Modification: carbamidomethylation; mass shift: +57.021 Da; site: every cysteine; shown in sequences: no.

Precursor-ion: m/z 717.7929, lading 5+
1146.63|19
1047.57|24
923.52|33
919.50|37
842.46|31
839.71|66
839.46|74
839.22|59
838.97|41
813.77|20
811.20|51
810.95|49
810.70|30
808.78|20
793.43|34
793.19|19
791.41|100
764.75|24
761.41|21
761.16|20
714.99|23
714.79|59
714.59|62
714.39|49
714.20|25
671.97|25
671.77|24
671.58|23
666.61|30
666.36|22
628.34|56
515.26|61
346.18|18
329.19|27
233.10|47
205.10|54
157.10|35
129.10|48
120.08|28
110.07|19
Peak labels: 329.19 (y3), 515.26 (y5), 628.34 (y6), 791.41 (y7), 919.50 (y8), 1047.57 (y9), 1146.63 (y10), 808.78 (y22 3+), 842.46 (y23 3+), 233.10 (b2), 346.18 (b3), 923.52 (b9), 764.75 (b22 3+), 813.77 (b23 3+), 205.10 (a2), 714.20 (parent-H2O 5+), 714.39 (parent-NH3 5+), 129.10 (internal VG-CO), 157.10 (internal VG), 110.07 (Imm-H), 120.08 (Imm-F), 714.59 (parent-NH3 5+ 13C), 714.79 (parent-NH3 5+ 13C2), 714.99 (parent-NH3 5+ 13C3)
Interpretation: TMLAKAVAHHTTAAFIRVVGSEFVQKYLGEGPR (prob. 90%)
Chemical formula: C162H258N46O44S
Cleavages seen: 13 of 32
Observed mass: 3583.928 Da
Order taken from the database: T1-M2, A4-H9, T12-E22, G29-E30, G31-R33

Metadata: The material is from Homo sapiens. Digestion protease: trypsin. The experiment used HCD for fragmentation.